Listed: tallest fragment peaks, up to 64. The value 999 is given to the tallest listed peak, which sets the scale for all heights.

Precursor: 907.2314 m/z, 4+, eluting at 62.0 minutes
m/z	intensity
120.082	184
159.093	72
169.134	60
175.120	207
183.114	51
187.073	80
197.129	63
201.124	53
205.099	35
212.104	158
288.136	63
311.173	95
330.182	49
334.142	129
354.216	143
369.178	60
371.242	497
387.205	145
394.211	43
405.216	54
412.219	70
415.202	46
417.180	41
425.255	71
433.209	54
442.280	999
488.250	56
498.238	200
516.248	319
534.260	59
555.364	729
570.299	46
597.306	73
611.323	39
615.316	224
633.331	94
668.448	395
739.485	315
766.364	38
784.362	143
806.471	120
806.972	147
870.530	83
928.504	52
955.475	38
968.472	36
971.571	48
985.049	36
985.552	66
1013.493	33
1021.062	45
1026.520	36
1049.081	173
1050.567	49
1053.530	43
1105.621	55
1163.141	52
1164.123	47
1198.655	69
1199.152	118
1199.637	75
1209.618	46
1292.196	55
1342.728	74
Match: EGFVTVPNVTWADIGALEDIREELTMAILAPVR
Posterior probability: 99%
PTMs: none
Formula: C163H261N41O50S
Precursor mass error: +2.8 ppm
Share of listed intensity explained: 83%
Bond coverage: 20 of 32
Observed mass: 3624.896 Da
Order not shown by the fragments: E1-G2, P7-W11, G15-A16, E18-D19, I20-L24, P31-V32
Labelled peaks: 120.082 is imm. F, 159.093 is imm. W, 169.134 is int. VP-CO, 175.120 is y1, 183.114 is int. VT-H2O, 187.073 is b2, 197.129 is int. VP, 201.124 is int. VT, 205.099 is int. GF, 212.104 is int. PN, 288.136 is int. TW, 311.173 is int. VPN, 334.142 is b3, 354.216 is y3-NH3, 371.242 is y3, 387.205 is int. VTW, 405.216 is a4, 412.219 is int. TVPN, 415.202 is b4-H2O, 425.255 is y4-NH3, 433.209 is b4, 442.280 is y4, 516.248 is b5-H2O, 534.260 is b5, 555.364 is y5, 615.316 is b6-H2O, 633.331 is b6, 668.448 is y6, 739.485 is y7, 806.471 is y14 2+, 806.972 is y14 2+ M+1, 870.530 is y8, 928.504 is y16 2+, 971.571 is y9, 985.049 is y17 2+, 985.552 is y17 2+ M+1, 1026.520 is b10-H2O, 1049.081 is y19 2+, 1105.621 is y20 2+, 1163.141 is y21 2+, 1198.655 is y22 2+, 1199.152 is y22 2+ M+1

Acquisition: Source species: Homo sapiens. Proteins were digested with trypsin. Ion dissociation was performed by HCD.